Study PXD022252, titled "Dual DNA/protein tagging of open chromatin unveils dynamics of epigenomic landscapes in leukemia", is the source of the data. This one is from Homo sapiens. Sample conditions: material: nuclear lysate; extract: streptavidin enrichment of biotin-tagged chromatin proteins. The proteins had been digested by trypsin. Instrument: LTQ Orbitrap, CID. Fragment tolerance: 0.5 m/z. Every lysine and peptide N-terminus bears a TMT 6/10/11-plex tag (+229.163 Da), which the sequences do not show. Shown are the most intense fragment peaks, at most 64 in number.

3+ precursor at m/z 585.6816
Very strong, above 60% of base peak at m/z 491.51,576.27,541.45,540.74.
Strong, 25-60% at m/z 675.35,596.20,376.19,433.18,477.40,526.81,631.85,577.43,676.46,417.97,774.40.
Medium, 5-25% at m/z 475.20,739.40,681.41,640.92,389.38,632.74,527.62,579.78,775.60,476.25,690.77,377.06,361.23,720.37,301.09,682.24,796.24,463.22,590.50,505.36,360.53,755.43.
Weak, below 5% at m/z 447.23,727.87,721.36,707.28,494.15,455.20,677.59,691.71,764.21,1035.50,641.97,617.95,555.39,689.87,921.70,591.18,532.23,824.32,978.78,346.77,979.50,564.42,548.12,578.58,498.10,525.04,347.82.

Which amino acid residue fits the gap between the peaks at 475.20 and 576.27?
gap=101.07; residue=threonine (T); residue mass=101.05

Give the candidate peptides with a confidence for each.
APGQHGGFVVTVK
Certainty: 99%

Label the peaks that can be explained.
- b8^2+, 491.51
- y3, 576.27
- b9^2+, 540.74
- y4, 675.35
- y1, 376.19
- b11-H2O^2+, 631.85
- y3 isotope, 577.43
- y4 isotope, 676.46
- b7^2+, 417.97
- y5, 774.40
- y2, 475.20
- b12-H2O^2+, 681.41
- b11^2+, 640.92
- b6^2+, 389.38
- parent-H2O^3+, 579.78
- y2 isotope, 476.25
- b12^2+, 690.77
- y1 isotope, 377.06
- b5, 720.37
- b1, 301.09
- y12^2+, 727.87
- b3, 455.20
- y8, 1035.50

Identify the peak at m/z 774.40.
The m/z 774.40 peak is y5, meaning the last 5 residues (VVTVK), charge 1+.

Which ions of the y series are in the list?
y1, y2, y3, y4, y5, y8 and y12.